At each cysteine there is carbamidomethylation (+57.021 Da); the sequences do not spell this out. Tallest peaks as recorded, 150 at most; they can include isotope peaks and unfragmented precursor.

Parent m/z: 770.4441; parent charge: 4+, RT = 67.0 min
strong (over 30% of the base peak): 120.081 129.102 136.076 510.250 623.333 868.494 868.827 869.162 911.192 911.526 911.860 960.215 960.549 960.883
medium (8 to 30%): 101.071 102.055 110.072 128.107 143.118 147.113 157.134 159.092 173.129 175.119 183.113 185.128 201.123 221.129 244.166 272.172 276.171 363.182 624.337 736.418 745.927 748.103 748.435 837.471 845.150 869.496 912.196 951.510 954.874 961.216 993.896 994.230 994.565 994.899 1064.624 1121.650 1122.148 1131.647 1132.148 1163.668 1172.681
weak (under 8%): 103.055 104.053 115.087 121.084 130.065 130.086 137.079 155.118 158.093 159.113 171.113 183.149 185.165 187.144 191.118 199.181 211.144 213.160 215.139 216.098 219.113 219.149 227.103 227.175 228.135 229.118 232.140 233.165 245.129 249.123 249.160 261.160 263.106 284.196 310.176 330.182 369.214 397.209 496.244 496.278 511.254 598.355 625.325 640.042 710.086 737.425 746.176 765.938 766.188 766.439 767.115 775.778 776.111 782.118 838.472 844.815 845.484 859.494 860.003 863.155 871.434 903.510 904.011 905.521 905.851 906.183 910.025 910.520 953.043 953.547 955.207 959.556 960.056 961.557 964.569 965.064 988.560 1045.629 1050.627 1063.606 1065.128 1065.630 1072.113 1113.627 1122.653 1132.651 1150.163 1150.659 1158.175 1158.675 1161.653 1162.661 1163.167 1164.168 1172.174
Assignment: VTFKANRPFLVFIREVPLNTIIFMGR
How sure: 0.99
Lower-ranked matches: nothing close
Molecular formula: C146H232N38O33S
Theoretical neutral mass: 3077.7365 Da
Mass error: +3.5 ppm
Bonds covered: 18 of 25
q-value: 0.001
Identified fragments: 102.055 (Imm-E), 104.053 (Imm-M), 120.081 (Imm-F), 121.084 (Imm-F M+1), 158.093 (y1-NH3), 173.129 (a2), 175.119 (y1), 183.113 (b2-H2O), 183.149 (int(PL-CO)), 185.165 (int(LV-CO)), 187.144 (int(TI-CO)), 199.181 (int(II-CO)), 201.123 (b2), 211.144 (int(PL)), 213.160 (int(LV)), 215.139 (int(TI)), 216.098 (int(NT)), 221.129 (int(TF-CO)), 227.175 (int(II)), 228.135 (int(LN)), 229.118 (int(EV)), 232.140 (y2), 233.165 (int(FL-CO)), 245.129 (int(PF)), 249.123 (int(TF)), 261.160 (int(FL)), 276.171 (int(FK)), 330.182 (b3-H2O), 363.182 (y3), 510.250 (y4), 511.254 (y4 M+1), 623.333 (y5), 624.337 (y5 M+1), 640.042 (b16³⁺), 710.086 (b18³⁺), 736.418 (y6), 737.425 (y6 M+1), 748.103 (b19³⁺), 748.435 (b19³⁺ M+1), 765.938 (precursor-H2O⁴⁺), 766.188 (precursor-NH3⁴⁺), 766.439 (precursor-NH3⁴⁺ M+1), 837.471 (y7), 838.472 (y7 M+1), 844.815 (y21³⁺), 845.150 (y21³⁺ M+1), 845.484 (y21³⁺ M+2), 868.494 (y22³⁺), 868.827 (y22³⁺ M+1), 869.162 (y22³⁺ M+2), 869.496 (y22³⁺ M+3), 903.510 (y15²⁺), 904.011 (y15²⁺ M+1), 910.025 (b15²⁺), 910.520 (b15²⁺ M+1), 911.192 (y23³⁺), 911.526 (y23³⁺ M+1), 911.860 (y23³⁺ M+2), 912.196 (y23³⁺ M+3), 951.510 (y8), 953.043 (y16²⁺), 953.547 (y16²⁺ M+1), 959.556 (b16²⁺), 960.056 (b16²⁺ M+1), 960.215 (y24³⁺), 960.549 (y24³⁺ M+1), 960.883 (y24³⁺ M+2), 961.216 (y24³⁺ M+3), 993.896 (y25³⁺), 994.230 (y25³⁺ M+1), 994.565 (y25³⁺ M+2), 994.899 (y25³⁺ M+3), 1064.624 (b18²⁺), 1065.128 (b18²⁺ M+1), 1065.630 (b18²⁺ M+2), 1121.650 (b19²⁺), 1122.148 (b19²⁺ M+1), 1122.653 (b19²⁺ M+2), 1131.647 (y19²⁺), 1132.148 (y19²⁺ M+1), 1132.651 (y19²⁺ M+2), 1161.653 (y10), 1162.661 (y10 M+1), 1163.167 (b20-H2O²⁺), 1163.668 (b20-H2O²⁺ M+1), 1164.168 (b20-H2O²⁺ M+2), 1172.174 (b20²⁺), 1172.681 (b20²⁺ M+1)

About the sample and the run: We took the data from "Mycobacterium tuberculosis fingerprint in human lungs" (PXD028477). Organisms in this study: Homo sapiens and Mycobacterium tuberculosis H37Rv. Sample conditions: material: exhaled breath condensate; extract: total protein, trypsin digest. The proteins were cleaved with trypsin. Acquired on Q Exactive HF-X.